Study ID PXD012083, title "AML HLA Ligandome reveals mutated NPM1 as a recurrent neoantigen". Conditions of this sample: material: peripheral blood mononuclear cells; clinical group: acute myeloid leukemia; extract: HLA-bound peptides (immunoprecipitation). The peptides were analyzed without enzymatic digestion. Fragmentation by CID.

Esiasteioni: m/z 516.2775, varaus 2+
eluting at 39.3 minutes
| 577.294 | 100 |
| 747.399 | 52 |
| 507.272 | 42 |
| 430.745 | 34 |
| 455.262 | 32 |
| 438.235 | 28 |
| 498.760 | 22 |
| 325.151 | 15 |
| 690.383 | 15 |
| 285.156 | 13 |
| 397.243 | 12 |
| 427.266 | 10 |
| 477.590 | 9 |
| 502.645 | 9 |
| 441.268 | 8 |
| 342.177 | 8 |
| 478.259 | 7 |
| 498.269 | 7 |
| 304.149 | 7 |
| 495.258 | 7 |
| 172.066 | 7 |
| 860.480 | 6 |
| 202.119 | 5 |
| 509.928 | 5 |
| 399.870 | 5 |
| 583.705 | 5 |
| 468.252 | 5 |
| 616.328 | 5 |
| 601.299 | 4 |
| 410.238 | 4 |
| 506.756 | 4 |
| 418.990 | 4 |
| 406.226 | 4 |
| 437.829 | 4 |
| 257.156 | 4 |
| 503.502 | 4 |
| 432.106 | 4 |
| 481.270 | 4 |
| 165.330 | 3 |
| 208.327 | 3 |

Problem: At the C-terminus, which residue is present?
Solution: K (lysine).

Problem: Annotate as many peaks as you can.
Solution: 577.29 [y6], 747.40 [y8], 507.27 [prec-H2O^2+], 430.75 [y9^2+], 455.26 [b5], 438.24 [b5-NH3], 325.15 [b4-NH3], 690.38 [y7], 285.16 [b3], 427.27 [a5], 342.18 [b4], 495.26 [b6-NH3], 860.48 [y9], 406.23 [y4]

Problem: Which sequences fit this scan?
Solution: GNLGIGNGTTK
Match confidence: near certain

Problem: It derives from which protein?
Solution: Phosphatidylinositol-binding clathrin assembly protein (PICALM, Q13492), residues 549 to 559.

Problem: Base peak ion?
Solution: The ion y6 accounts for m/z 577.294: the last 6 residues (GNGTTK), charge 1+.

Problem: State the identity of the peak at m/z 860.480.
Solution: At m/z 860.480: y9, corresponding to the last 9 residues (LGIGNGTTK), charge 1+.

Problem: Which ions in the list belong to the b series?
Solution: b3, b4 and b5.